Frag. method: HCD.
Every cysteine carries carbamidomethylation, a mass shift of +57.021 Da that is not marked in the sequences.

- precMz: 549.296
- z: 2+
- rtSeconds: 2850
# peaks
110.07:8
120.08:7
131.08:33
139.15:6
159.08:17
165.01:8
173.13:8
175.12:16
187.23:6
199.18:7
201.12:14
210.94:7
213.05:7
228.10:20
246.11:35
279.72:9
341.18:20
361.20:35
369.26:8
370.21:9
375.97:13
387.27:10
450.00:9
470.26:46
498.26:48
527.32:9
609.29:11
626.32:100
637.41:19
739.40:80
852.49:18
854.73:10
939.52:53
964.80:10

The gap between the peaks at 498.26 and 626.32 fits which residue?
The gap is 128.06, which matches glutamine (Q), residue mass 128.06.

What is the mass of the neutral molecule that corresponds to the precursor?
In daltons, 1096.577, from (m/z − 1.00728) × 2.

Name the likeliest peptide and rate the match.
SASLLQHWR
Conf.: firm
Other contenders: n/a

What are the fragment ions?
110.07 → immonium H
131.08 → a2
159.08 → b2
173.13 → int(SL-CO)
175.12 → y1
201.12 → int(SL)
228.10 → b3-H2O
246.11 → b3
341.18 → b4-H2O
361.20 → y2
370.21 → y5²⁺
470.26 → y7²⁺
498.26 → y3
609.29 → y4-NH3
626.32 → y4
739.40 → y5
852.49 → y6
939.52 → y7

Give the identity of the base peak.
m/z: 626.32 | Ion: y4 | Description: the last 4 residues (QHWR), charge 1+

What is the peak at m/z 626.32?
Peak at m/z 626.32, assigned y4: the last 4 residues (QHWR), charge 1+.

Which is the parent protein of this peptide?
Zinc finger protein 843 (ZNF843, Q8N446), residues 45 to 53.